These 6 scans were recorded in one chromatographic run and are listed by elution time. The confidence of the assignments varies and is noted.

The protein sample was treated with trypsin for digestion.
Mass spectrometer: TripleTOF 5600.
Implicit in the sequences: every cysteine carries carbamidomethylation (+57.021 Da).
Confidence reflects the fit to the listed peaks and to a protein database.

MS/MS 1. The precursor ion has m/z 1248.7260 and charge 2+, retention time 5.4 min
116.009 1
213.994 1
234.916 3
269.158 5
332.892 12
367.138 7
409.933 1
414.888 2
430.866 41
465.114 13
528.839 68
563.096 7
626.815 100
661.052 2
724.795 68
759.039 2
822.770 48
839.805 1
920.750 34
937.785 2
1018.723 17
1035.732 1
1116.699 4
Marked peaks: no assignments
Rank 1: none found

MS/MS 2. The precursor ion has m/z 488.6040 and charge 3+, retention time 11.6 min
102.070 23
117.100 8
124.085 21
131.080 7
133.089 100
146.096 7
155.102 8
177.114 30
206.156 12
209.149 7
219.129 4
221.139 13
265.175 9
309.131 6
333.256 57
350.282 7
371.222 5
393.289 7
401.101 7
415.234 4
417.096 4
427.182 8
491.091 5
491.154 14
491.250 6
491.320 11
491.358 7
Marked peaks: no assignments
Rank 1: no reliable match

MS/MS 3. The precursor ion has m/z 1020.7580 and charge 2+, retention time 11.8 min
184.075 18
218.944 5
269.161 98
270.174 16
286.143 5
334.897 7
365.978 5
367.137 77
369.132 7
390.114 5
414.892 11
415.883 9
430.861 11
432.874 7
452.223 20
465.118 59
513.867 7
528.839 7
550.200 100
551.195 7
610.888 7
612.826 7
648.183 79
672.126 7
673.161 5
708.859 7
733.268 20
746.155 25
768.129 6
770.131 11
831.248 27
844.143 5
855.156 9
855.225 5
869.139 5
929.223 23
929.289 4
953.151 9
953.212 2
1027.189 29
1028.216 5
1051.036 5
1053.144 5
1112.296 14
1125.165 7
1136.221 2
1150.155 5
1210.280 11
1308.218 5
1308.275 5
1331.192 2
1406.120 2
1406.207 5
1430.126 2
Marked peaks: no assignments
Rank 1: none found

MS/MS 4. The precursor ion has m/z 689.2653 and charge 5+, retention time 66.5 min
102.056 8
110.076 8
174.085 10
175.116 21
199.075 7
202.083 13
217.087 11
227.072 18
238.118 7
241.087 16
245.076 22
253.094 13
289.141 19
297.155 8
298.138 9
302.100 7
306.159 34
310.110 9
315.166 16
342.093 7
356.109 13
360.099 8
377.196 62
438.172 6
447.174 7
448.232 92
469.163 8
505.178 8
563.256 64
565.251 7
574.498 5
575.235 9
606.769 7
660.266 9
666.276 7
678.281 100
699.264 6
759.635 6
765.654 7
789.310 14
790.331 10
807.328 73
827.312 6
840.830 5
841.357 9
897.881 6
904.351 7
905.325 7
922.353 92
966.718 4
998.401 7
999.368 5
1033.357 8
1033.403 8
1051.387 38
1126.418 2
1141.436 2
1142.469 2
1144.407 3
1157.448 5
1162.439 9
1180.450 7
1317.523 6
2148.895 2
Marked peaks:
- 102.056: imm(E)
- 174.085: a_2
- 175.116: y_1
- 202.083: b_2
- 245.076: int. ED
- 253.094: int. HD
- 297.155: b_3-H2O
- 298.138: b_3-NH3
- 302.100: int. DDA
- 306.159: y_2
- 315.166: b_3
- 377.196: y_3
- 438.172: int. DHGQ
- 447.174: int. HGHD
- 448.232: y_4
- 505.178: int. HDHD
- 563.256: y_5
- 660.266: y_6-H2O
- 678.281: y_6
- 789.310: y_7-H2O
- 807.328: y_7
- 904.351: y_8-H2O
- 905.325: y_8-NH3
- 922.353: y_8
- 1033.403: y_9-H2O
- 1051.387: y_9
- 1162.439: y_10-H2O
- 1180.450: y_10
- 1317.523: b_13-H2O
Rank 1: NSIAGHGHDHDHGQDTGGS[Phospho]NSTEEDEDDAAMR
Reliability: 0.35
Runners-up: NSIAGHGHDHDHGQDTGGSNS[Phospho]TEEDEDDAAMR (confidence 0.25); NSIAGHGHDHDHGQDT[Phospho]GGSNSTEEDEDDAAMR (confidence 0.20); NSIAGHGHDHDHGQDTGGSNST[Phospho]EEDEDDAAMR (confidence 0.05)
The site of the modification is ambiguous.

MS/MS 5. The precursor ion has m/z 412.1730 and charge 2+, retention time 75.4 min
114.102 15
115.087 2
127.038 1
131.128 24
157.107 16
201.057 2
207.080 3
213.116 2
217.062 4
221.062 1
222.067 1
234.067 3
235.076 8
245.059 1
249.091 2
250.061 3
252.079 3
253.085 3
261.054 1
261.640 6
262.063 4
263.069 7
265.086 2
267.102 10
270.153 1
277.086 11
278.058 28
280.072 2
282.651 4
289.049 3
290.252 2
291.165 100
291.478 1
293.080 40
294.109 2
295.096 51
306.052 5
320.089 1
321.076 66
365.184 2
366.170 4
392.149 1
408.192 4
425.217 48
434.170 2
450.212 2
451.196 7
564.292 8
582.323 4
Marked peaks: no assignments
Rank 1: unassigned

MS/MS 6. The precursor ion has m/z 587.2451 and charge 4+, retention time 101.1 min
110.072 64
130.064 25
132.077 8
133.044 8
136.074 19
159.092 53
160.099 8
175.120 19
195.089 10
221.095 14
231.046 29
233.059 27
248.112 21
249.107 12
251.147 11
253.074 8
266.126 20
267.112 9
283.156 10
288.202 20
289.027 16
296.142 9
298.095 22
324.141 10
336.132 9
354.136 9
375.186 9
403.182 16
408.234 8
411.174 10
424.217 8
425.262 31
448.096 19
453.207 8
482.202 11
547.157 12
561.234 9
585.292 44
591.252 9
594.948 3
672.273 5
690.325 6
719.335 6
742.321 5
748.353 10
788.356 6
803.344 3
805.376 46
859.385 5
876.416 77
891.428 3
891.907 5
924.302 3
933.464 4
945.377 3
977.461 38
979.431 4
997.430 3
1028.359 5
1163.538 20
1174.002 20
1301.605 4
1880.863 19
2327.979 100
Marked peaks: no assignments
Rank 1: not identified